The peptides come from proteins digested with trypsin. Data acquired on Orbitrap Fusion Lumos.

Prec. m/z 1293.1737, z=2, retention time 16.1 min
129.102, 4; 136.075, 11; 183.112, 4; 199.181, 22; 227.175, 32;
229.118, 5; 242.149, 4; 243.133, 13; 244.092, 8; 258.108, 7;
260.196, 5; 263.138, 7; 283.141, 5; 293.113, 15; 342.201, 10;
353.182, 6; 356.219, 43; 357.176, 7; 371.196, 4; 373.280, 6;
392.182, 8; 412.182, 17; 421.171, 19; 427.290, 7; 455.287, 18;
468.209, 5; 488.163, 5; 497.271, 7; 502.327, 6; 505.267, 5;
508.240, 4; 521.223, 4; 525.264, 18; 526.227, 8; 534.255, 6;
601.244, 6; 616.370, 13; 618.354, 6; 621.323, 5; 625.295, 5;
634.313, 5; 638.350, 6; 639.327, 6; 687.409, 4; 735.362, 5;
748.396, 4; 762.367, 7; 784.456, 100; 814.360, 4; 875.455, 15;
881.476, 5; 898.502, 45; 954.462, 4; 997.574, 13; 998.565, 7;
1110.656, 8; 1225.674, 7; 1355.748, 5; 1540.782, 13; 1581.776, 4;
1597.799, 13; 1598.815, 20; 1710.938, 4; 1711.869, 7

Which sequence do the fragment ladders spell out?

The precursor has m/z 1293.1737 and charge 2+, which gives a neutral mass of 2584.333 Da.

y ions, from the C-terminus, starting at water plus a proton (19.018):
y2 260.196: +241.178 = a gap consistent with K + L/I
y3 373.280: +113.084 = L/I
y4 502.327: +129.047 = E
y5 616.370: +114.043 = N
y6 687.409: +71.039 = A
y7 784.456: +97.047 = P
y8 898.502: +114.046 = N
y9 997.574: +99.072 = V
y10 1110.656: +113.082 = L/I
y11 1225.674: +115.018 = D
y? 1540.782: +315.108 = a gap consistent with E + W
y? 1597.799: +57.017 = G
From the final y ion to the full peptide (MH+): 987.54 = an unassigned stretch

From the N-terminus, the b series, with one proton (1.007) as its origin:
b2 227.175: +226.168 = perhaps L/I + L/I
b3 356.219: +129.044 = E
b4 455.287: +99.068 = V
b5 618.354: +163.067 = Y
b7 875.455: +257.101 = a gap consistent with A + W, or C(+57.02) + P, or E + Q

Between the cleavages of b 875.455 and y 1597.799, by the precursor mass: 113.09 = L/I

From these steps alone: (226.168 Da)EVY(257.101 Da)LG(315.108 Da)DLVNPANEL(241.178 Da). L is written for L/I.

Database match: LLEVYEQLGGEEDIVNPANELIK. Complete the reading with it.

The gap of 226.168 is LL, calculated 226.168.
The gap of 257.101 is EQ, calculated 257.101.
The gap of 315.108 is GEE, calculated 315.107.
The gap of 241.178 is IK, calculated 241.179.
Whole peptide: calculated 2584.327 Da, measured 2584.333.

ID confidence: near certain, 99%
Interpreted peaks:
129.102,y1-H2O
136.075,imm(Y)
199.181,a2
227.175,b2
229.118,int. EV
242.149,int. QL
243.133,int. LE
244.092,int. NE
258.108,int. EQ
260.196,y2
263.138,int. VY
283.141,int. NPA
293.113,int. YE
342.201,int. LEV
356.219,b3
357.176,int. NEL
373.280,y3
392.182,int. EVY
412.182,int. PANE
421.171,int. YEQ
427.290,a4
455.287,b4
502.327,y4
505.267,int. LEVY
521.223,int. EVYE
525.264,int. PANEL
534.255,int. YEQL
616.370,y5
618.354,b5
638.350,int. PANELI
687.409,y6
784.456,y7
875.455,b7
881.476,y8-NH3
898.502,y8
997.574,y9
1110.656,y10
1225.674,y11
1540.782,y14
1597.799,y15
1598.815,y15 M+1